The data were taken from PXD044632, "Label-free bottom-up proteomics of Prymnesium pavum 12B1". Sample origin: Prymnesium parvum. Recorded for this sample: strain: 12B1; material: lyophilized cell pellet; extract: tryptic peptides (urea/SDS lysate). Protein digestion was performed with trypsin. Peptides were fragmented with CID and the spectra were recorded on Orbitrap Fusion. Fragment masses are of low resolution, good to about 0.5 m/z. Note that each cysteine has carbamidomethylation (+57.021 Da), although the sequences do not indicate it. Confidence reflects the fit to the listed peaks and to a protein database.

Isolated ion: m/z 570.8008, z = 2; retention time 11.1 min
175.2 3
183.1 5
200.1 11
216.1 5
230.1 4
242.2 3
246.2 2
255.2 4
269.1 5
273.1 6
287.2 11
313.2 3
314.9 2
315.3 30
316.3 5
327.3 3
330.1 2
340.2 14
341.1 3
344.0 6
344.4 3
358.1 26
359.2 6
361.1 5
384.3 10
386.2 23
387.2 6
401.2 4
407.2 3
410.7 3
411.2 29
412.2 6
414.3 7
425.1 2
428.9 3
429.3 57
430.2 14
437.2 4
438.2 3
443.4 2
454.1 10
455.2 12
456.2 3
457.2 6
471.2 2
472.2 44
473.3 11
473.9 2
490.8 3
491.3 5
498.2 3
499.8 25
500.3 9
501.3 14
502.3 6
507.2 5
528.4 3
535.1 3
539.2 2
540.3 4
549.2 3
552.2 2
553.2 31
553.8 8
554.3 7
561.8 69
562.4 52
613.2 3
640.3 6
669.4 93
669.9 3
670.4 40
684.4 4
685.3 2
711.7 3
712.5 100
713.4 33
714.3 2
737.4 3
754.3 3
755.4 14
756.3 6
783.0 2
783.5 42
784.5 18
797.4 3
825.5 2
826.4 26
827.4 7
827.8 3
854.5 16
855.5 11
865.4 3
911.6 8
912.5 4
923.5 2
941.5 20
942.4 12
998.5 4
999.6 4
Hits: {"AASGAAP[Oxidation]AAAAPAK": "75%"}
Precursor neutral mass: 1139.587 Da
Annotation: 315.3 (y3); 386.2 (y4); 457.2 (y5); 528.4 (y6); 712.5 (y8); 783.5 (y9); 854.5 (y10); 911.6 (y11); 998.5 (y12); 499.8 (y12++); 230.1 (b3); 287.2 (b4); 358.1 (b5); 429.3 (b6); 613.2 (b8); 684.4 (b9); 755.4 (b10); 826.4 (b11); 923.5 (b12); 200.1 (y2-H2O); 269.1 (b4-H2O); 340.2 (b5-H2O); 411.2 (b6-H2O); 737.4 (b10-H2O); 401.2 (a6); 561.8 (prec-H2O++); 359.2 (b5 iso1); 387.2 (y4 iso1); 430.2 (b6 iso1); 685.3 (b9 iso1); 713.4 (y8 iso1); 756.3 (b10 iso1); 784.5 (y9 iso1); 827.4 (b11 iso1); 855.5 (y10 iso1); 912.5 (y11 iso1)